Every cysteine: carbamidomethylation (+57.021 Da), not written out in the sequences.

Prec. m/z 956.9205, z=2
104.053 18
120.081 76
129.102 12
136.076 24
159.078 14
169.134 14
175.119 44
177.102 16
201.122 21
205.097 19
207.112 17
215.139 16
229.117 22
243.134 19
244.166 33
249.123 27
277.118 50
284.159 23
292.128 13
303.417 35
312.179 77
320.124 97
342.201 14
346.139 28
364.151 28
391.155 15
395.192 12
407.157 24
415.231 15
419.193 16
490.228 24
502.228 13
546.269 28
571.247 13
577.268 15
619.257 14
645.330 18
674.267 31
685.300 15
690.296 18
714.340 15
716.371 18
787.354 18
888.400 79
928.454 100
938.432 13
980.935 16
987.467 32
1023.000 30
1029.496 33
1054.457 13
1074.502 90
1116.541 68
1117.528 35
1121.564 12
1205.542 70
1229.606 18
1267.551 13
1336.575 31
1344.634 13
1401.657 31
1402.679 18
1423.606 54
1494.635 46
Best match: GFDVASMMSVTLSCDHR - 99%
Mods: only the fixed ones
Formula: C78H125N23O27S3
Monoisotopic mass: 1911.8277 Da
Precursor error: -0.7 ppm
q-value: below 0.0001
From protein: Dihydrolipoyllysine-residue acetyltransferase component of pyruvate dehydrogenase complex, mitochondrial (DLAT, P10515)
Residues: 605-621
Species: Homo sapiens
Order not fixed by the main ion series: G1-F2, S13-D15
Peak identities:
104.053 18 imm M
120.081 76 imm F
129.102 12 n/a
136.076 24 n/a
159.078 14 internal AS
169.134 14 n/a
175.119 44 y1
177.102 16 a2
201.122 21 internal VT
205.097 19 b2
207.112 17 n/a
215.139 16 internal TL
229.117 22 n/a
243.134 19 n/a
244.166 33 n/a
249.123 27 n/a
277.118 50 n/a
284.159 23 n/a
292.128 13 a3
303.417 35 n/a
312.179 77 y2
320.124 97 b3
342.201 14 n/a
346.139 28 n/a
364.151 28 n/a
391.155 15 n/a
395.192 12 n/a
407.157 24 n/a
415.231 15 n/a
419.193 16 b4
490.228 24 b5
502.228 13 n/a
546.269 28 n/a
571.247 13 n/a
577.268 15 b6
619.257 14 n/a
645.330 18 n/a
674.267 31 y5
685.300 15 n/a
690.296 18 b7-H2O
714.340 15 n/a
716.371 18 n/a
787.354 18 y6
888.400 79 y7
928.454 100 n/a
938.432 13 n/a
980.935 16 n/a
987.467 32 y8
1023.000 30 n/a
1029.496 33 n/a
1054.457 13 n/a
1074.502 90 y9
1116.541 68 n/a
1117.528 35 n/a
1121.564 12 n/a
1205.542 70 y10
1229.606 18 n/a
1267.551 13 n/a
1336.575 31 y11
1344.634 13 n/a
1401.657 31 n/a
1402.679 18 n/a
1423.606 54 y12
1494.635 46 y13

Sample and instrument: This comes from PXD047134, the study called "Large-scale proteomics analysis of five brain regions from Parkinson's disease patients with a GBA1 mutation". Source organism: Homo sapiens. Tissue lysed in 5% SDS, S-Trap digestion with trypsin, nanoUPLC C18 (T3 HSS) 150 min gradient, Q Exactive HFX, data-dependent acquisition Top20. The sample: material: brain tissue; clinical group: idiopathic Parkinson's disease. Protease: trypsin. Fragmented by HCD.